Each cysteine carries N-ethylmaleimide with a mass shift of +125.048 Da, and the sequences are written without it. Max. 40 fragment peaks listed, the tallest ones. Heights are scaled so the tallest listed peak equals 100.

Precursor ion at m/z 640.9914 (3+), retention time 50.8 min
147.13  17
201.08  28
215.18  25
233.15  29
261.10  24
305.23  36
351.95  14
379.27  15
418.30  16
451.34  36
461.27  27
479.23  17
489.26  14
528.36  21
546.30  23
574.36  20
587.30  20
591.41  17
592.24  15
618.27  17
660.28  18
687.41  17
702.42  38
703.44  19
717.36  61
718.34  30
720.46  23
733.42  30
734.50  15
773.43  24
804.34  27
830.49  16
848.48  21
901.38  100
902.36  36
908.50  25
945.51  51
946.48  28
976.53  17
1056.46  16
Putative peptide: EIVHIQAGQCGNQIGTK
Conf.: 99%
Cleavages seen: 10 of 16
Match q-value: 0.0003
Measured neutral mass: 1919.952 Da
Interpreted peaks:
y1: 147.13
a2: 215.18
y3: 305.23
y4: 418.30
a4: 451.34
b4-18: 461.27
b4: 479.23
b9^2+: 489.26
y5-18 or y9-18^2+: 528.36
y5: 546.30
b5-18: 574.36
y6: 660.28
b6-18: 702.42
y7: 717.36
y7 isotope: 718.34
b6: 720.46
b7-18: 773.43
b8-18: 830.49
b8: 848.48
y8: 945.51
y8 isotope: 946.48
b9: 976.53
y9-17: 1056.46

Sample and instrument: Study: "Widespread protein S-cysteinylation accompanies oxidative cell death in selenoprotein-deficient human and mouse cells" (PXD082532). The study's record names Homo sapiens and Mus musculus. Recorded for this sample: extract: in-gel tryptic digest. Proteins were cut into peptides with trypsin. Spectra were acquired by HCD fragmentation; the instrument was Orbitrap Fusion Lumos. Fragment tolerance: 0.5 m/z.